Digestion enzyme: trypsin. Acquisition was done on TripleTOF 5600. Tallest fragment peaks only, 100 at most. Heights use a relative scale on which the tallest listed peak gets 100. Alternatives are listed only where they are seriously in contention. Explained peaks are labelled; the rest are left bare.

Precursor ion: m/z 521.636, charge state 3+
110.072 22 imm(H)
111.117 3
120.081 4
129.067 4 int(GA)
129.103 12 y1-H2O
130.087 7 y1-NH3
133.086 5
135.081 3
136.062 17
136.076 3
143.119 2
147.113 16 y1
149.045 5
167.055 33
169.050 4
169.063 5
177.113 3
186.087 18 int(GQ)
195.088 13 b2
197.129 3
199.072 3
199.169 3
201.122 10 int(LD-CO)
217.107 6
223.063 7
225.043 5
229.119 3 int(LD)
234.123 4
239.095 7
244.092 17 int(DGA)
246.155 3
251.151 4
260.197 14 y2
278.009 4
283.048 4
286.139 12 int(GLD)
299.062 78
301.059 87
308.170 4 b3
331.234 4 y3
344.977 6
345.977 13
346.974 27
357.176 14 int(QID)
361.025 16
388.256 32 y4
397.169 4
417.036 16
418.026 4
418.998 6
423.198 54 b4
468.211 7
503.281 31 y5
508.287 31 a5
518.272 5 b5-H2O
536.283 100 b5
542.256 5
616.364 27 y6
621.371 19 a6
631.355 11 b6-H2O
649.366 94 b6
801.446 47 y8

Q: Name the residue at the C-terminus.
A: Lysine, symbol K.

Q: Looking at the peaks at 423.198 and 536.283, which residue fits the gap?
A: Observed difference: 113.085. Matching residue: leucine or isoleucine (L/I). Residue mass: 113.084.

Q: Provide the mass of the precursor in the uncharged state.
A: By the relation M = (m/z − 1.00728) × 3, M is 1561.886 Da.

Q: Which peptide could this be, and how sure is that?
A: HGLDILIGQIDGALK, confident, 99%

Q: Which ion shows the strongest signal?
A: m/z 536.283 is b5: the first 5 residues (HGLDI), charge 1+.

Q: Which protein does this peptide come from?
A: Soluble cytochrome b562 (cybC, A0A377WSS2), residues 85 to 99.

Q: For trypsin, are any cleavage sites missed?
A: None.